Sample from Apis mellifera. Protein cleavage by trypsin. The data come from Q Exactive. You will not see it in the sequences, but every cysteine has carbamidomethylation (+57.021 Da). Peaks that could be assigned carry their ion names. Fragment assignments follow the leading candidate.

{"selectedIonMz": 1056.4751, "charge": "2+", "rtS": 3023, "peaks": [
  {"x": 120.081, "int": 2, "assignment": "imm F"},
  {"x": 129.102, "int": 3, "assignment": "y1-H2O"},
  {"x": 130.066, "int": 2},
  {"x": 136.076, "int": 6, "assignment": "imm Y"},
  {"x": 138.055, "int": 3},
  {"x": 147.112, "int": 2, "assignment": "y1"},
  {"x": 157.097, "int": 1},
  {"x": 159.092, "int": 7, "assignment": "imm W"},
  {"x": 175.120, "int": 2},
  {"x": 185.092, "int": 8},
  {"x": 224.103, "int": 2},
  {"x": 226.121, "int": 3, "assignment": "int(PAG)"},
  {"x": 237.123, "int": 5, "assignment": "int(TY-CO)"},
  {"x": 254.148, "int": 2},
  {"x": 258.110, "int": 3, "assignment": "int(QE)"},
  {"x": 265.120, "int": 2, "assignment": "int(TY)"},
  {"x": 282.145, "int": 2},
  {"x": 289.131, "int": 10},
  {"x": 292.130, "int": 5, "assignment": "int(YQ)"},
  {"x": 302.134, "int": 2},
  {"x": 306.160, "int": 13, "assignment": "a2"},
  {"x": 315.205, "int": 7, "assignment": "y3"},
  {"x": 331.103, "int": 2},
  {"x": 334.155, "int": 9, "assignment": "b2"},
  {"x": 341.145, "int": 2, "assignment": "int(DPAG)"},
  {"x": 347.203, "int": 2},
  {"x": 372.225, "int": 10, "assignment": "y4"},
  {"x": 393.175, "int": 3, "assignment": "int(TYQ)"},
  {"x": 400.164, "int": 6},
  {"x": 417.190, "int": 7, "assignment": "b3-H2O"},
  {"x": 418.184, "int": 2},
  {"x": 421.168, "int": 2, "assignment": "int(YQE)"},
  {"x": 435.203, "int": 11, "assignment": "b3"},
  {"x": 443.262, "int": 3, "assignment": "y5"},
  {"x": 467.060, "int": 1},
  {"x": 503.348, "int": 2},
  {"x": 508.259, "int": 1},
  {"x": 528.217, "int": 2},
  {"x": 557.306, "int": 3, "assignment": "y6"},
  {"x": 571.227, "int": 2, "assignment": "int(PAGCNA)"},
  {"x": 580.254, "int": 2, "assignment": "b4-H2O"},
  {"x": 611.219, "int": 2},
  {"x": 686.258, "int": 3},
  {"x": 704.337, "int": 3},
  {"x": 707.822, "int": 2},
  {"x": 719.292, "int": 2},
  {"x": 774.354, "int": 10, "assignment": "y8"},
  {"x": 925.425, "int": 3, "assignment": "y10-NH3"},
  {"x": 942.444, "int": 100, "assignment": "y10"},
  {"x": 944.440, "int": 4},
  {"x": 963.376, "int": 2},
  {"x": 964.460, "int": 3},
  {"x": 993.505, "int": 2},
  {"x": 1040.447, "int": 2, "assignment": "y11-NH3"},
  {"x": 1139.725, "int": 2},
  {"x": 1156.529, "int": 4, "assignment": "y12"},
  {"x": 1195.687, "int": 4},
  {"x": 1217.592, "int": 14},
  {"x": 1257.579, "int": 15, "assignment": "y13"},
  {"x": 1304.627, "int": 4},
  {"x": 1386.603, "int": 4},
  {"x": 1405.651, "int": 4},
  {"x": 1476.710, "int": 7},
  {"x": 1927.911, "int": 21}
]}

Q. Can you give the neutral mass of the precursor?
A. 2110.936 Da, which is the difference m/z − 1.00728 multiplied by 2.

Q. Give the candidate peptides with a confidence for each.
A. {"WFTYQETVDPAGCNAGPAK": "secure, 99%"}

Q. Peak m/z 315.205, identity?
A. m/z 315.205 is assigned as y3, that is, the last 3 residues (PAK), charge 1+.

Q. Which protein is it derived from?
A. alpha-glucosidase (hbg2, A0A8U0WQC4), residues 395 to 413.

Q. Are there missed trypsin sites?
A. No, none.